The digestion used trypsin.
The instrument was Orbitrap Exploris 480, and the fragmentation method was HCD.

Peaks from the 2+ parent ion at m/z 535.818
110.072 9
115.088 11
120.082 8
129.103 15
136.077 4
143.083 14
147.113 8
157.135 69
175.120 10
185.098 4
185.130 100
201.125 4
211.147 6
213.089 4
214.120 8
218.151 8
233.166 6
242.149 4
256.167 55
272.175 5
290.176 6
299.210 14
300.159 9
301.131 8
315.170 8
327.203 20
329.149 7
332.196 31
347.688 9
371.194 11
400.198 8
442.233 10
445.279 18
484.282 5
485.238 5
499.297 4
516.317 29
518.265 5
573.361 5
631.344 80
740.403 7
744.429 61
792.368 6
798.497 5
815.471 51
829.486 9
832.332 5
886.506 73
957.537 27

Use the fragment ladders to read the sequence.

For precursor m/z 535.818 and charge 2+: neutral mass 1069.621 Da.

y ions in order from the C-terminus, measured from water plus a proton (19.018):
y1 147.113: +128.095 = K
y2 218.151: +71.038 = A
y3 332.196: +114.045 = N
y4 445.279: +113.083 = L/I
y5 516.317: +71.038 = A
y6 631.344: +115.027 = D
y7 744.429: +113.085 = L/I
y8 815.471: +71.042 = A
y9 886.506: +71.035 = A
y10 957.537: +71.031 = A
Subtracting the last y ion from MH+: 113.09 = L/I

b series from the N-terminal end, starting value H+ (1.007):
b2 185.130: +184.123 = a gap that could be A + L/I
b3 256.167: +71.037 = A
b4 327.203: +71.036 = A

Match = LAAAIDAINAK, mass (calc.) = 1069.613 Da. These steps cannot tell L from I.

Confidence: near certain
Annotated peaks: y1 147.113, y2 218.151, y3 332.196, y4 445.279, y5 516.317, y6 631.344, y7 744.429, y8 815.471, y9 886.506, y10 957.537, b2 185.130, b3 256.167, b4 327.203, y1-18 129.103, y2-17 201.125, y3-17 315.170, a2 157.135, a4 299.210, internal AA-28 115.088, internal AA 143.083, internal AAA 214.120, internal AID 300.159, internal AAID 371.194